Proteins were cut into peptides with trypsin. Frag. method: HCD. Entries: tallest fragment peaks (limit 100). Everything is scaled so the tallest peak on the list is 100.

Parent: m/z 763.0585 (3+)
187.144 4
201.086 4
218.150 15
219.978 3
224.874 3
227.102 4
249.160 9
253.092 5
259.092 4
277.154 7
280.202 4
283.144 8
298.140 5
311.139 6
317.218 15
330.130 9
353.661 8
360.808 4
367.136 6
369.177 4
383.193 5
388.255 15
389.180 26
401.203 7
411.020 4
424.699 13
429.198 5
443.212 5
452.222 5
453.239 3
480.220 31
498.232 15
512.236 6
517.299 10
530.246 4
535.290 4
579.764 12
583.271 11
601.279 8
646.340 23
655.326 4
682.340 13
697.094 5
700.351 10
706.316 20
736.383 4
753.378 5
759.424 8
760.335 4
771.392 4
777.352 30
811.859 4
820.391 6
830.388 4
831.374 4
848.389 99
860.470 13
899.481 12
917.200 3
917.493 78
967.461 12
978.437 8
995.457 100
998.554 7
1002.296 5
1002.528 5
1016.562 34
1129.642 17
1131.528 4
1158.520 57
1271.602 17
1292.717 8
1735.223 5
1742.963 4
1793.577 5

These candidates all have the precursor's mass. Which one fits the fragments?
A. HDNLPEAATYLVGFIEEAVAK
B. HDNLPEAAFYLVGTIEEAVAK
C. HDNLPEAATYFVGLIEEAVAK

Which one? B, HDNLPEAAFYLVGTIEEAVAK. The counts of b and y ions that match are 15 for A, 25 for B and 15 for C.

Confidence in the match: 99%
Peak annotations: 201.086: int EA, 218.150: y_2, 227.102: int PE, 249.160: int YL-CO, 253.092: b_2, 259.092: int EE, 277.154: int YL, 283.144: int FY-CO, 298.140: int PEA, 311.139: int FY, 317.218: y_3, 330.130: int EEA, 353.661: b_6(2+), 367.136: b_3, 369.177: int PEAA, 388.255: y_4, 389.180: b_7(2+), 401.203: int GTIE, 424.699: b_8(2+), 429.198: int EEAV, 443.212: int IEEA, 452.222: a_4, 480.220: b_4, 498.232: b_9(2+), 517.299: y_5, 579.764: b_10(2+), 646.340: y_6, 706.316: b_6, 759.424: y_7, 777.352: b_7, 820.391: a_8, 848.389: b_8, 860.470: y_8, 899.481: y_9-H2O, 917.493: y_9, 967.461: a_9, 978.437: b_9-NH3, 995.457: b_9, 998.554: y_10-H2O, 1016.562: y_10, 1129.642: y_11, 1158.520: b_10, 1271.602: b_11, 1292.717: y_12